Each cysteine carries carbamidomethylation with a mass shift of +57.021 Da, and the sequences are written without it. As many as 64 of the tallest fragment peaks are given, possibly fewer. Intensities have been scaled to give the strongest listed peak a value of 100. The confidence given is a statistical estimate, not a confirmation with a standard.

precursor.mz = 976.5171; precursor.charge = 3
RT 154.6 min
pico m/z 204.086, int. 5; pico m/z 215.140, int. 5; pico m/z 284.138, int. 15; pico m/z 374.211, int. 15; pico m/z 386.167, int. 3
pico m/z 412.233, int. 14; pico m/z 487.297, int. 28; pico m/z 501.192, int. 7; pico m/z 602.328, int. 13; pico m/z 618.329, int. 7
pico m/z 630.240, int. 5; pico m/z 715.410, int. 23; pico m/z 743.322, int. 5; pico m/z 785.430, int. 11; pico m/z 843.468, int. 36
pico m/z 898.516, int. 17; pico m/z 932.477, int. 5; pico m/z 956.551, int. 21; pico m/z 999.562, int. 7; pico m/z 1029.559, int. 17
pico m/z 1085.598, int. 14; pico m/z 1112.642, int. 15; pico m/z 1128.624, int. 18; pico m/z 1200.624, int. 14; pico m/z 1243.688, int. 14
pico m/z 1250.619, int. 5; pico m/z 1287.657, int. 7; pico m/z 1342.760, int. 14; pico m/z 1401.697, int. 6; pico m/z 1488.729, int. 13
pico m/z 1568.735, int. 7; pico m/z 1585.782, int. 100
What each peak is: 374.211 (y3), 487.297 (y4), 602.328 (y5), 715.410 (y6), 843.468 (y7), 956.551 (y8), 1085.598 (y9), 1200.624 (y10), 1287.657 (y11), 1401.697 (y12), 1488.729 (y13), 1585.782 (y14), 215.140 (b2), 999.562 (b8), 1112.642 (b9), 1243.688 (b10), 1342.760 (b11), 1568.735 (y14-NH3), 284.138 (internal PW), 386.167 (internal PSNS), 412.233 (internal PWK), 501.192 (internal PSNSD), 618.329 (internal PYILM), 630.240 (internal PSNSDE), 785.430 (internal PWKPYI)
Possible sequences:
1. ITPWKPYILMVPSNSDEIQLDIQAR 0.99
Mods: none | Calculated mass: 2926.5263 Da | Mass error: +1.1 ppm | Backbone bonds with an ion: 16 of 24 | Precursor neutral mass: 2926.529 Da

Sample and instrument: Enzyme: trypsin. Source instrument: Q Exactive Plus.